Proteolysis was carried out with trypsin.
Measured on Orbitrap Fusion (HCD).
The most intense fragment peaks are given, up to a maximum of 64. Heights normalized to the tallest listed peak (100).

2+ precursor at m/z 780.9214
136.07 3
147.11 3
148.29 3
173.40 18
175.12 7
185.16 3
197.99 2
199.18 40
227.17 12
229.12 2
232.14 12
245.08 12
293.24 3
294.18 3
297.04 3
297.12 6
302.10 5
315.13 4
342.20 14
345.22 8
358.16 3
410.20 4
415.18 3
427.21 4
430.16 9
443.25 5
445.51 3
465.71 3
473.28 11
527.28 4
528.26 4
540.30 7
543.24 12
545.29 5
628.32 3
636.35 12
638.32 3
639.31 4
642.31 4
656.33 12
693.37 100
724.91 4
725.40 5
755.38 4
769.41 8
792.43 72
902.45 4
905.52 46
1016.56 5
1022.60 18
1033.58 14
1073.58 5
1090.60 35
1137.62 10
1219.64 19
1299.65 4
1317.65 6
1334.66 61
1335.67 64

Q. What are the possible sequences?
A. LIDEGQLVGYQIGR
Confidence in the match: near certain

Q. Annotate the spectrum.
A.
mz,ion
136.07,imm(Y)
175.12,y1
199.18,a2
227.17,b2
229.12,int ID
232.14,y2
245.08,int DE
297.12,int EGQ-H2O
302.10,int DEG
315.13,int EGQ
342.20,b3
345.22,y3
358.16,int IDE
415.18,int IDEG
430.16,int DEGQ
473.28,y4
528.26,b5
636.35,y5
638.32,b6-H2O
656.33,b6
693.37,y6
769.41,b7
792.43,y7
905.52,y8
1016.56,y9-NH3
1033.58,y9
1073.58,y10-NH3
1090.60,y10
1219.64,y11
1334.66,y12
1335.67,y12 M+1

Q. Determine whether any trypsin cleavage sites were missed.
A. Missed sites: 0.

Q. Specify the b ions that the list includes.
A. b2, b3, b5, b6 and b7.